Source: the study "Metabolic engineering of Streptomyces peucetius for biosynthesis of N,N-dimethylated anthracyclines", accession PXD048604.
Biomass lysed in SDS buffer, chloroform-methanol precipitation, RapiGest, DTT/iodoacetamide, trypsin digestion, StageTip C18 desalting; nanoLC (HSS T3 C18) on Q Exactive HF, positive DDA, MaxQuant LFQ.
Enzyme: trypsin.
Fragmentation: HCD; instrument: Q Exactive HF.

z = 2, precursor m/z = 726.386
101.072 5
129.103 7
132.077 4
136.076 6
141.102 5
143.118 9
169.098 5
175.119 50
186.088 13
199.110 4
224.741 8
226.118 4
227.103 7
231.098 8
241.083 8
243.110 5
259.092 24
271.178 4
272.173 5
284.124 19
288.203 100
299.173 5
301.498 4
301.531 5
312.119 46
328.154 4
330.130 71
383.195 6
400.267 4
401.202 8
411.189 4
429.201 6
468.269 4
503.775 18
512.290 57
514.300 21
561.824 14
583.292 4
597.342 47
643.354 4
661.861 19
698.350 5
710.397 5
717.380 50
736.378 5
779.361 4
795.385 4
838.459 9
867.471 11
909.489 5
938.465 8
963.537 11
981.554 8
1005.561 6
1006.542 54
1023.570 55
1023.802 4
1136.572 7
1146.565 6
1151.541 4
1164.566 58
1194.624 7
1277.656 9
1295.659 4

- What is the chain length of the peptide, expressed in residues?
  The peptide is 14 residues long.

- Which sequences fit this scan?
  1. EEAVPAGAGRPEIR (0.99)

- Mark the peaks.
  141.102 int(PA-CO)
169.098 int(PA)
175.119 y1
186.088 int(GAG)
199.110 int(PE-CO)
226.118 int(PAG)
227.103 int(PE)
231.098 a2
241.083 b2-H2O
259.092 b2
271.178 y2-NH3
288.203 y2
312.119 b3-H2O
330.130 b3
401.202 a4
411.189 b4-H2O
429.201 b4
503.775 y10-NH3++
512.290 y10++
514.300 y4
561.824 y11++
597.342 y12++
661.861 y13++
710.397 y6-NH3
717.380 prec-H2O++
838.459 y8-NH3
909.489 y9-NH3
938.465 b10
1005.561 y10-H2O
1006.542 y10-NH3
1023.570 y10
1136.572 a12
1146.565 b12-H2O
1164.566 b12
1277.656 b13

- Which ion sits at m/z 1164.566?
  What appears at m/z 1164.566 is b12, namely the first 12 residues (EEAVPAGAGRPE), charge 1+.